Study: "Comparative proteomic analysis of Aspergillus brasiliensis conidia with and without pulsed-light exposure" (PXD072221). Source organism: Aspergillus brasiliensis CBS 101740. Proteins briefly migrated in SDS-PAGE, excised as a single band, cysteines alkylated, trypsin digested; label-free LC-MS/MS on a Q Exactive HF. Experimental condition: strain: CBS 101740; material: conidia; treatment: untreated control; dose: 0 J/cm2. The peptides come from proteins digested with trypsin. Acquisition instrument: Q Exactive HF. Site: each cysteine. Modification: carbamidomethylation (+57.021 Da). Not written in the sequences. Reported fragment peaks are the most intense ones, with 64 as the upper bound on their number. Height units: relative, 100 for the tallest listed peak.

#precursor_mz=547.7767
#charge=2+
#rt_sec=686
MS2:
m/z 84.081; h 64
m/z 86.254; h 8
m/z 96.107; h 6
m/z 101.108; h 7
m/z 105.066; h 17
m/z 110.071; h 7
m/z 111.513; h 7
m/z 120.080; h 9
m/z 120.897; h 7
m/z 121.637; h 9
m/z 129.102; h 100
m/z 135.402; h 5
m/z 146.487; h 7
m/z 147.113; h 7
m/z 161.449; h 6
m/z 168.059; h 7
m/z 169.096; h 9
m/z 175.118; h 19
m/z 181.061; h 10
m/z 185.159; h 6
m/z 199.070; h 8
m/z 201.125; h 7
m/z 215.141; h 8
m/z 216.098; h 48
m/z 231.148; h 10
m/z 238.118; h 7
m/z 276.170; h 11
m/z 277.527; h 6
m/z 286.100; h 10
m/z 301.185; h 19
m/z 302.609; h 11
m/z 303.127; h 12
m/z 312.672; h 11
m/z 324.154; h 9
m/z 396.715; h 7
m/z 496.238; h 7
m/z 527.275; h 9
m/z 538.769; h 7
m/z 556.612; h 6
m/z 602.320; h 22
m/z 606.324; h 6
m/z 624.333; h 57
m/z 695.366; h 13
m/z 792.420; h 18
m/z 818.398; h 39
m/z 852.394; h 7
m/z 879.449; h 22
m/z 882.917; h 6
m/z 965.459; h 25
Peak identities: y1 +K at 147.113 | y3 +PG at 301.185 | y5 +PE at 527.275 | y6 +P at 624.333 | y6 2+ at 312.672 | y7 +A at 695.366 | y8 +P at 792.420 | y8 2+ at 396.715 | y9 +S at 879.449 | b2 +SQ at 216.098 | b3 +S at 303.127 | y1-H2O at 129.102 | y6-H2O at 606.324 | b2-NH3 at 199.070 | b3-NH3 at 286.100 | prec-H2O 2+ at 538.769 | PPE internal at 324.154 | Imm-K-NH3 at 84.081 | Imm-K at 101.108
Peptide: SQSPAPPEPGK (0.99)
Theoretical neutral mass: 1093.5404 Da
Taxon: Aspergillus brasiliensis
Observed mass: 1093.539 Da
Residues the ladder does not order: S1-Q2, P7-E8, P9-G10